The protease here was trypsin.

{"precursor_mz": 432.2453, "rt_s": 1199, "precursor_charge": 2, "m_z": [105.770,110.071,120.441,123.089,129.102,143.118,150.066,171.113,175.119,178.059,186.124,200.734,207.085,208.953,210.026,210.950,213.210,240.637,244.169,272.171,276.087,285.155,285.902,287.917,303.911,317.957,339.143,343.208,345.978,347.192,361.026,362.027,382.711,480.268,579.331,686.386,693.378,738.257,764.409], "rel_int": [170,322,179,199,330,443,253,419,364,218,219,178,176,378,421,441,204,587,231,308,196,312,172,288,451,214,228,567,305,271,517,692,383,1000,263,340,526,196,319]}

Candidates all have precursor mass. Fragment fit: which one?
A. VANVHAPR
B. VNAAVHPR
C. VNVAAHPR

A
Matching the b and y ions to the spectrum gives 12 for A, 6 for B and 6 for C.

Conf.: 99%
Identified fragments:
m/z 480.268: y(4)
m/z 240.637: y(4)(2+)
m/z 343.208: y(3)
m/z 693.378: y(6)
m/z 143.118: a(2)
m/z 171.113: b(2)
m/z 382.711: y(7)(2+)
m/z 175.119: y(1)
m/z 110.071: imm H
m/z 764.409: y(7)
m/z 285.155: b(3)
m/z 272.171: y(2)
m/z 347.192: y(6)(2+)
m/z 579.331: y(5)